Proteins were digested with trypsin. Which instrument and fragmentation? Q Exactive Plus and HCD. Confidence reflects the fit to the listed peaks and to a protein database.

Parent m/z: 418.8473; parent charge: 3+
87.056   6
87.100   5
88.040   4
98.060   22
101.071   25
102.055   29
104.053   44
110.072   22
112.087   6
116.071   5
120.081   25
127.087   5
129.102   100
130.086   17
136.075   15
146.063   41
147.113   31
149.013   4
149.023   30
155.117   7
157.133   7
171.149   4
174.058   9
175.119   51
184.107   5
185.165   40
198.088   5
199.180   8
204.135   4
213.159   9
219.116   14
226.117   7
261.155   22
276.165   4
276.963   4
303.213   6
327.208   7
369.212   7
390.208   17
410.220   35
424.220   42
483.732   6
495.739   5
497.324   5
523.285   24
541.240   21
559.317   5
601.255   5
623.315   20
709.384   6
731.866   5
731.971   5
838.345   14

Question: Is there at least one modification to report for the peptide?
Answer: Yes, it is modified: acetylation on the N-terminus and carbamidomethylation on C5.

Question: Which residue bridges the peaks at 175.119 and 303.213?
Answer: That is a gap of 128.094, so it matches lysine (K) (residue mass 128.095).

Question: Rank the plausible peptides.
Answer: (+42.01)-MDKDC(+57.02)EMKR, probability 98%

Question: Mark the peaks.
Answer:
- y1+, 175.119
- imm M, 104.053
- a1+, 146.063
- imm E, 102.055
- y8++, 541.240
- y6+, 838.345
- b1+, 174.058
- imm R-NH3, 112.087
- y7++, 483.732
- y2+, 303.213
- imm D, 88.040

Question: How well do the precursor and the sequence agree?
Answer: The theoretical m/z is 418.8474, which gives an error of -0.2 ppm.

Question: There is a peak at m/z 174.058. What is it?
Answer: Assignment for m/z 174.058: b1+, i.e. the first residue (M), charge 1+.

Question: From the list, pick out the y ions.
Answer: y1, y2, y6, y7 and y8.